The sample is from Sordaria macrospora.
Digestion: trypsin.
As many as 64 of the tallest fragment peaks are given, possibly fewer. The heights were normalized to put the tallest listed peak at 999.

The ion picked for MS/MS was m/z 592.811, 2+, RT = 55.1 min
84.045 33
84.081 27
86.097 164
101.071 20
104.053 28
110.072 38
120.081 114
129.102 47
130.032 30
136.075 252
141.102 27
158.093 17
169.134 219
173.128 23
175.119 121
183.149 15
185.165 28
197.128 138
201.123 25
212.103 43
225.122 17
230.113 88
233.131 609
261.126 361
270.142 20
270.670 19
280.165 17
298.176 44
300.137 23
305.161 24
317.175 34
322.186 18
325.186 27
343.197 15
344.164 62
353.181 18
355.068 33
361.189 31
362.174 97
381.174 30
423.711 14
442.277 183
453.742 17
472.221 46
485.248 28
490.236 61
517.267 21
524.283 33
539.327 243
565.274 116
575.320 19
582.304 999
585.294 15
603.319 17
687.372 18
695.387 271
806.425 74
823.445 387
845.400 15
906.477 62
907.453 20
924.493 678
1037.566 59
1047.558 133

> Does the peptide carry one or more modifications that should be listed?
Yes, this peptide carries oxidation on M1.

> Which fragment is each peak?
175.119 y1 | 322.186 y2 | 485.248 y3 | 582.304 y4 | 695.387 y5 | 823.445 y6 | 924.493 y7 | 261.126 b2 | 362.174 b3 | 490.236 b4 | 603.319 b5 | 158.093 y1-NH3 | 305.161 y2-NH3 | 565.274 y4-NH3 | 806.425 y6-NH3 | 906.477 y7-H2O | 453.742 y7-H2O 2+ | 197.128 b2-CH4SO | 298.176 b3-CH4SO | 344.164 b3-H2O | 472.221 b4-H2O | 233.131 a2 | 575.320 a5 | 212.103 internal TQ-H2O | 230.113 internal TQ | 325.186 internal LTQ-H2O | 343.197 internal LTQ | 84.045 imm. Q-NH3 | 86.097 imm. L/I | 101.071 imm. Q | 104.053 imm. M | 120.081 imm. F | 136.075 imm. Y

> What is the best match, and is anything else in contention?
{"M(ox)LTQIPYFR": "99%"}

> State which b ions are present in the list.
b2, b3, b4 and b5.

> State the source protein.
Zinc finger ZPR1-type domain-containing protein (SMACR_06257, A0A8S8ZHM8), residues 132 to 140.

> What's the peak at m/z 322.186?
For m/z 322.186, the assignment is y2: the last 2 residues (FR), charge 1+.

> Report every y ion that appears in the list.
y1, y2, y3, y4, y5, y6 and y7.